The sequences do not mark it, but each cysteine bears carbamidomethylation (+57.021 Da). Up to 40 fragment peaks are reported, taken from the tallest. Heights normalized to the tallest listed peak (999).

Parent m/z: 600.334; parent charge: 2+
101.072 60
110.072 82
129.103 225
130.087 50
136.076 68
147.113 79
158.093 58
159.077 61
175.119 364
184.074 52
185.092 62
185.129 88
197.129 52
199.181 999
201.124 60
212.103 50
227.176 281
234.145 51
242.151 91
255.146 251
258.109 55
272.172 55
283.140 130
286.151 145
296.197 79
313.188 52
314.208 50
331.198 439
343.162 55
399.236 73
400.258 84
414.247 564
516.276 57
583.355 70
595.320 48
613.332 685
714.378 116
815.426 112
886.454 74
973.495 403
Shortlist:
#1 IISATTPGGAPSK, near certain
PTMs: none; Calculated monoisotopic mass: 1198.6558 Da; Explained intensity: 64%; Bonds covered: 9 of 12; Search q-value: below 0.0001; Source protein: Acetyl-CoA carboxylase (NCU08535, Q7SBL5); Organism: Neurospora crassa; Precursor neutral mass: 1198.653 Da; Order taken from the database: G8-A10
Fragment matches: y1-H2O at 129.103; y1-NH3 at 130.087; y1 at 147.113; SA internal at 159.077; PS internal at 185.092; a2 at 199.181; IS internal at 201.124; PGG internal at 212.103; b2 at 227.176; y2 at 234.145; PGGA internal at 283.140; b3-H2O at 296.197; y3-H2O at 313.188; b3 at 314.208; y3 at 331.198; y6 at 516.276; y7-H2O at 595.320; y7 at 613.332; y8 at 714.378; y9 at 815.426; y11 at 973.495

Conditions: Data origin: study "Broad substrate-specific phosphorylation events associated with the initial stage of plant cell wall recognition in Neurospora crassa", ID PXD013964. Species: Neurospora crassa. Conditions of this sample: strain: FGSC 2489; genotype: wild type; medium: Vogel's salts, pre-grown on 2% sucrose; treatment: D-xylose; dose: 2 mM; time: 2 minute. Proteolysis was carried out with trypsin. The instrument was Q Exactive.